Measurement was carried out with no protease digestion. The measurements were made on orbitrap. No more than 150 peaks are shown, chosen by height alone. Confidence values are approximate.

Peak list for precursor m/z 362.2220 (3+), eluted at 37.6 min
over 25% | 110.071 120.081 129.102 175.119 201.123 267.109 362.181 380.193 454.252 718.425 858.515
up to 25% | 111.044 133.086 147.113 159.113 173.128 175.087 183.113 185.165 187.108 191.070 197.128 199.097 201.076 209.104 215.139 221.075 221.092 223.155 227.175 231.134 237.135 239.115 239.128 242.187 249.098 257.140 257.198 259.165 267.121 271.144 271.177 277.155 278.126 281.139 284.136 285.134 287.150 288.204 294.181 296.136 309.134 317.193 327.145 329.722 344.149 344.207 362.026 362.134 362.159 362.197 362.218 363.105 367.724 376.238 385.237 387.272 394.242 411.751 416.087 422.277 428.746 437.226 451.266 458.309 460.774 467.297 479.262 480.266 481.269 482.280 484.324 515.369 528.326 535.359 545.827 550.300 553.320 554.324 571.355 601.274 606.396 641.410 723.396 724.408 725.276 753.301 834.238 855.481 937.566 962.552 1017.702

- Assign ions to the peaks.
  294.181 is y2; 422.277 is y3; 535.359 is y4; 606.396 is y5; 267.109 is b2; 380.193 is b3; 479.262 is b4; 550.300 is b5; 277.155 is y2-17; 249.098 is b2-18; 239.115 is a2; 451.266 is a4; 110.071 is imm. H; 120.081 is imm. F; 480.266 is b4 isotope

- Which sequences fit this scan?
  HEIVAIKKF
Confidence: 0.99
Competing matches: n/a

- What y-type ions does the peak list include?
  y2, y3, y4 and y5.

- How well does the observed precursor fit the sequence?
  That is an error of +0.1 ppm, since the calculated m/z is 362.2220.

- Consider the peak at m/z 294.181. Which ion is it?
  The peak at m/z 294.181 is y2: the last 2 residues (KF), charge 1+.

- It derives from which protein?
  Cyclin-dependent kinase-like 5 (CDKL5, O76039), residues 36 to 44.